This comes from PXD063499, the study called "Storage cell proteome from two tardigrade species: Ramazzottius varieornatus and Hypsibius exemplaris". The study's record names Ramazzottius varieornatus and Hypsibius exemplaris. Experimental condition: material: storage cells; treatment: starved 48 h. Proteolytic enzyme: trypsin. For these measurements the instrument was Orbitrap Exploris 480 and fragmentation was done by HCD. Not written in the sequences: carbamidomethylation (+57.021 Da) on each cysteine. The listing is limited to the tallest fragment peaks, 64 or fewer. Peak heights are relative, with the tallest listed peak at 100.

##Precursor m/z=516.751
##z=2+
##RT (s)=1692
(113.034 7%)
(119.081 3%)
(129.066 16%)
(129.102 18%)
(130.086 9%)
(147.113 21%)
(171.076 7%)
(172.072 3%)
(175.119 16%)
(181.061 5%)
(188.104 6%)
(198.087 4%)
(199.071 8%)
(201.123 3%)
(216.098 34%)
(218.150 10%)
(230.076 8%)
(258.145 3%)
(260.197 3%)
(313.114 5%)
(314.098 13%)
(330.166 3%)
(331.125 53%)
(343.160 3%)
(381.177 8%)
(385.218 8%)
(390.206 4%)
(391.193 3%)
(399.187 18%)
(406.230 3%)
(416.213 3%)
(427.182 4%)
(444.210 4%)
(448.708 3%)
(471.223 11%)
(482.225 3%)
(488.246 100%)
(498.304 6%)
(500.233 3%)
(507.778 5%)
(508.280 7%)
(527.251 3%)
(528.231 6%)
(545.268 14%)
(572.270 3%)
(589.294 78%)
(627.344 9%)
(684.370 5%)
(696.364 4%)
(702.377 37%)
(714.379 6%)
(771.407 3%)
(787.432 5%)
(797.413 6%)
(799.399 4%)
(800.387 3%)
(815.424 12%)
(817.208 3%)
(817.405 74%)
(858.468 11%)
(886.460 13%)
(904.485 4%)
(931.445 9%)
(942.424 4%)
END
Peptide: TNDLTPSER
Chance of being right: 0.99
Mods: none
Molecular formula: C41H69N13O18
Intensity explained: 65%
Bonds covered: 7 of 8
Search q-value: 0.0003
Protein match: Uncharacterized protein (RvY_13139-1, A0A1D1VP39)
Residues: 36-44
Neutral mass: 1031.487 Da
Assigned peaks: 488.25 (y4); 589.29 (y5); 817.41 (y7); 331.13 (b3); 702.38 (y6); 216.10 (b2); 175.12 (y1); 314.10 (b3-17); 471.22 (y4-17); 931.45 (y8); 199.07 (b2-17); 230.08 (int. ND); 188.10 (a2); 528.23 (b5-17); 313.11 (b3-18); 684.37 (y6-18); 198.09 (b2-18); 444.21 (b4); 799.40 (y7-18); 427.18 (b4-17); 416.21 (a4); 572.27 (y5-17); 391.19 (y3); 527.25 (b5-18); 343.16 (int. NDL); 330.17 (int. DLT)
Probably mixed in: RIDIESTAK, charge 2, m/z 516.79; its peaks: 147.11 (y1); 218.15 (y2); 385.22 (b3); 406.23 (y4); 498.30 (b4); 627.34 (b5); 714.38 (b6); 815.42 (b7); 886.46 (b8)